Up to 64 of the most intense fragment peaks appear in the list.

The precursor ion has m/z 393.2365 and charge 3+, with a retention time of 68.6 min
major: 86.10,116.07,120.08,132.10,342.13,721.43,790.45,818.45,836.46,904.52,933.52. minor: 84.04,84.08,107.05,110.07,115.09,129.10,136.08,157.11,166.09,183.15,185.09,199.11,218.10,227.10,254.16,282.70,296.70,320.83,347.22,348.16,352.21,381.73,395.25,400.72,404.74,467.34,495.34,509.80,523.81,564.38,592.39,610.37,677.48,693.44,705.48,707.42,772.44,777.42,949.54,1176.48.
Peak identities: E-H2O immonium = 84.04, K-NH3 immonium = 84.08, L/I immonium = 86.10, y1+ = 132.10, internal PE-CO = 199.11, internal PE = 227.10, b2+ = 254.16, b5++ = 296.70, internal PED = 342.13, b6-H2O++ = 352.21, b4+ = 495.34, b9++ = 523.81, b5+ = 592.39, a6+ = 693.44, b6+ = 721.43, b7-H2O+ = 818.45, b7+ = 836.46, b8+ = 933.52
ID: RPKLPEDPLL, firm
Molecular formula: C54H92N14O15 | Monoisotopic mass: 1176.6867 Da | Explained intensity: 72% | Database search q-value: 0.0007 | Protein match: Fatty acid synthase (FASN, P49327) | Organism: Homo sapiens | Observed mass: 1176.688 Da

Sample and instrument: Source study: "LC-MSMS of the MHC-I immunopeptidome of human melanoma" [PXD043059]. Species of origin: Homo sapiens. The sample: extract: MHC class I immunoprecipitated peptides. The peptides were not produced by a protease digestion step. Measured on orbitrap.